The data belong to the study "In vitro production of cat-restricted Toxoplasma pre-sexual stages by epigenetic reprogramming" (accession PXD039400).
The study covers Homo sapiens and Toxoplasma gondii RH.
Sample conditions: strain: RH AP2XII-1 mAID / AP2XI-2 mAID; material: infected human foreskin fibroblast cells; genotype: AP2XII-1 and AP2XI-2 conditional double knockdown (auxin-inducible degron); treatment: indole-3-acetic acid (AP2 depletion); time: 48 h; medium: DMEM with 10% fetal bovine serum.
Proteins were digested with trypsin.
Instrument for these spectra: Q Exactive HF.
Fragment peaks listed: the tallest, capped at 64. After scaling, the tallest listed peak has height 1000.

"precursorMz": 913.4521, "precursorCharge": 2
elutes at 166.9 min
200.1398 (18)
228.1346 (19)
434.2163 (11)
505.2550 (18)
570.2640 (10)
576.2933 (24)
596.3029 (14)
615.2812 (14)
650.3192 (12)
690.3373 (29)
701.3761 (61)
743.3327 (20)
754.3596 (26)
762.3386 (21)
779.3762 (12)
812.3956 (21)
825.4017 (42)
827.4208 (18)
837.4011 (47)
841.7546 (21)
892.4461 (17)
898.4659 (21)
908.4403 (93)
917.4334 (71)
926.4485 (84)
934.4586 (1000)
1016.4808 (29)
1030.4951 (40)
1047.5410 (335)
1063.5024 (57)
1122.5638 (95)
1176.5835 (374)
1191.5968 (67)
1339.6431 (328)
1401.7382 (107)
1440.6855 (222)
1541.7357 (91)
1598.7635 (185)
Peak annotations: y8 934.4586 | y10 1176.5835 | y9 1047.5410 | y11 1339.6431 | y12 1440.6855 | y14 1598.7635 | y13 1541.7357 | y8-NH3 917.4334 | y7 837.4011 | y6 690.3373 | y5 576.2933 | b7-NH3 762.3386 | b2 228.1346 | a2 200.1398 | y4 505.2550 | b8 892.4461 | b6 650.3192 | y3 434.2163
Best match: NLGTTYELPFNAAC[Carbamidomethyl]VR [confident]
Modified residues: carbamidomethylation on C14; Error: +3.7 ppm; Explained intensity: 77%; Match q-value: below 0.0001; Species: Toxoplasma gondii; Order not shown by the fragments: N1-L2, C14-R16